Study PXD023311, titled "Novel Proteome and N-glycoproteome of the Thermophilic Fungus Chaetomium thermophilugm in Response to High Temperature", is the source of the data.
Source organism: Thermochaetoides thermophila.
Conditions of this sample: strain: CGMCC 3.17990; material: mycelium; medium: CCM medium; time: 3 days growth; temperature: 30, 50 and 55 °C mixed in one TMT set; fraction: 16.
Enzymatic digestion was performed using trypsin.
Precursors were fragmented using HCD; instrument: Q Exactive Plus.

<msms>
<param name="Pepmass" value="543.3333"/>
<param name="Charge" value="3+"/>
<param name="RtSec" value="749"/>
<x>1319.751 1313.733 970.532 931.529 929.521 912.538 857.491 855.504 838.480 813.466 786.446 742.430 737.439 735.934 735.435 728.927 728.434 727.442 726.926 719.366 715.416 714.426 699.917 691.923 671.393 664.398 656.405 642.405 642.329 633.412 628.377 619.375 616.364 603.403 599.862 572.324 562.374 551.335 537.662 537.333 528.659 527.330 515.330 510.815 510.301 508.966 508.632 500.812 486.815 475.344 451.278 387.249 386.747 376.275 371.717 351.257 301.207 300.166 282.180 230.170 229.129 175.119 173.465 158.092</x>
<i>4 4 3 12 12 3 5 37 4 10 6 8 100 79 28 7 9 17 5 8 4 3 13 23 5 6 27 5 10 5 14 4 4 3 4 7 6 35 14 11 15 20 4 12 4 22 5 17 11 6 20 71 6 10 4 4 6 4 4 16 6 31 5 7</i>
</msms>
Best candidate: [TMT6plex]-AK[TMT6plex]DQVTPLAAR
Estimated probability: 0.99
Monoisotopic mass: 1626.9823 Da | Precursor error: -2.6 ppm | Backbone bonds with an ion: 10 of 10 | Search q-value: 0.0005 | Protein match: Ergosterol biosynthetic protein 28 (CTHT_0036250, G0S7B4) | Protein positions: 84-94 | Organism: Chaetomium thermophilum | Measured neutral mass: 1626.978 Da | Order taken from the database: none
Peak identities: 158.092 y(1)-NH3+, 175.119 y(1)+, 229.129 y(2)-NH3+, 230.170 cleaved tag, 282.180 internal-PLA, 300.166 y(3)-NH3+, 301.207 b(1)+, 387.249 b(3)++, 451.278 b(4)++, 500.812 b(5)++, 510.301 y(5)-NH3+, 527.330 y(5)+, 537.333 parent-H2O+++, 537.662 parent-NH3+++, 551.335 b(6)++, 599.862 b(7)++, 628.377 y(6)+, 656.405 b(8)++, 664.398 y(10)++, 691.923 b(9)++, 727.442 y(7)+, 838.480 y(8)-NH3+, 855.504 y(8)+, 970.532 y(9)+
Further peaks fit a co-eluting peptide: [TMT6plex]-AAAEVAAVR (2+, m/z 543.83): 515.330 y(5)+, 572.324 b(4)+, 671.393 b(5)+, 742.430 b(6)+, 786.446 y(8)+, 813.466 b(7)+, 912.538 b(8)+